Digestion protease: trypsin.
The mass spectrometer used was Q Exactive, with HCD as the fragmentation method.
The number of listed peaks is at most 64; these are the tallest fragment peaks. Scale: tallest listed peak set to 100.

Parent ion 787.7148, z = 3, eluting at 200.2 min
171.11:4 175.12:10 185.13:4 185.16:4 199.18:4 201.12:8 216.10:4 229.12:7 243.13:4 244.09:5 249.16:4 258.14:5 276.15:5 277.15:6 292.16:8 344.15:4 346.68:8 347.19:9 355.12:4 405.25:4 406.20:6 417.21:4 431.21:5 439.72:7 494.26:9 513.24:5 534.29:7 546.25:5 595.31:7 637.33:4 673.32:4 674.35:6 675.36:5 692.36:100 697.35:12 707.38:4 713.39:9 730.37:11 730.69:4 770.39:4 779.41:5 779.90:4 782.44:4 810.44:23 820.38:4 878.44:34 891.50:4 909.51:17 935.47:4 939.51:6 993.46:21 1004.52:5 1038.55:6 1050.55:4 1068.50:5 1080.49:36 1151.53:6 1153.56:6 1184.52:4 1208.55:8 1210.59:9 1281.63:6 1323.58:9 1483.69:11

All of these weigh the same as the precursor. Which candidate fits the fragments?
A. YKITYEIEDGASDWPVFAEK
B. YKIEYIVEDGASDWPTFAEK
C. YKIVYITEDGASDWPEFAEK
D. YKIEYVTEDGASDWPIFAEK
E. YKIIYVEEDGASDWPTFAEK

B, that is, YKIEYIVEDGASDWPTFAEK. Number of matched b and y ions: 5 for A, 24 for B, 5 for C, 7 for D and 21 for E.

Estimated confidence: 99%
Annotated peaks:
- 201.12: int VE-CO
- 216.10: int GAS
- 229.12: int VE
- 243.13: int IE
- 244.09: int DGA
- 249.16: int YI-CO
- 258.14: y2-H2O
- 276.15: y2
- 277.15: int YI
- 292.16: b2
- 344.15: int VED
- 346.68: y6++
- 347.19: y3
- 405.25: b3
- 406.20: int IEY
- 417.21: int PTFA
- 431.21: y7-NH3++
- 439.72: y7++
- 494.26: y4
- 534.29: b4
- 546.25: int PTFAE
- 595.31: y5
- 674.35: y6-H2O
- 692.36: y6
- 697.35: b5
- 782.44: a6
- 810.44: b6
- 878.44: y7
- 909.51: b7
- 993.46: y8
- 1038.55: b8
- 1080.49: y9
- 1151.53: y10
- 1153.56: b9
- 1208.55: y11
- 1210.59: b10
- 1281.63: b11
- 1323.58: y12
- 1483.69: b13